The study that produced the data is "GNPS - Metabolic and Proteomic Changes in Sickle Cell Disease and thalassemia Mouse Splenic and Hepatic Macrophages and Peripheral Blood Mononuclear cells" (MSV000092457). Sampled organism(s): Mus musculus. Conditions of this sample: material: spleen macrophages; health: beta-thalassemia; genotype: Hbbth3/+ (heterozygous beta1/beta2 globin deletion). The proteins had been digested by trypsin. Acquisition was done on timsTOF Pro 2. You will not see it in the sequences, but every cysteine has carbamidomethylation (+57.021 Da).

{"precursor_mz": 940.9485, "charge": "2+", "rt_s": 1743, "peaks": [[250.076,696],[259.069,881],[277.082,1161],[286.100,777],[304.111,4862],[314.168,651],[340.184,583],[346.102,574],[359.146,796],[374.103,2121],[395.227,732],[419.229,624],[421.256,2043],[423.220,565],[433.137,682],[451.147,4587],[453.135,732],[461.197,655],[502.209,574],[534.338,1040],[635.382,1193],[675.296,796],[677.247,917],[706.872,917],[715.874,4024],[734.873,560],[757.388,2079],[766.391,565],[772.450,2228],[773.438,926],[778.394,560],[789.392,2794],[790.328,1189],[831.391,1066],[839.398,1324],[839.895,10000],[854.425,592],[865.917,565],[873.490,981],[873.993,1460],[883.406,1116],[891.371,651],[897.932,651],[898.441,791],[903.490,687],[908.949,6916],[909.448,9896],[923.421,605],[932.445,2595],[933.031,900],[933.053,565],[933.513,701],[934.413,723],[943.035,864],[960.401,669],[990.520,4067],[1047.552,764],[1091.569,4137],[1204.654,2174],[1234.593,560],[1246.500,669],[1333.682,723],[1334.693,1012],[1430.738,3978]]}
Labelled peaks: y3 = 421.256, y4 = 534.338, y5 = 635.382, y6 = 772.450, y7 = 903.490, y8 = 990.520, y9 = 1091.569, y10 = 1204.654, y11 = 1333.682, y12 = 1430.738, y12(2+) = 715.874, y13(2+) = 789.392, b3 = 304.111, b4 = 451.147, b6 = 677.247, b7 = 790.328, b8 = 891.371, b11 = 1246.500, y12-H2O(2+) = 706.872, y13-CH4SO(2+) = 757.388, b3-H2O = 286.100, b4-H2O = 433.137, b9-H2O = 960.401, parent-CH4SO(2+) = 908.949, parent-NH3(2+) = 932.445, int EM(ox) = 277.082, int PEL = 340.184, parent-CH4SO(2+) M+1 = 909.448, y11 M+1 = 1334.693
Top hit: SSEM(ox)PELTSMHTLFVR (prob. 0.99)
Modifications: oxidation on M4 | Theoretical neutral mass: 1879.8808 Da | Matched intensity: 65% | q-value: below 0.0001 | Species: Mus musculus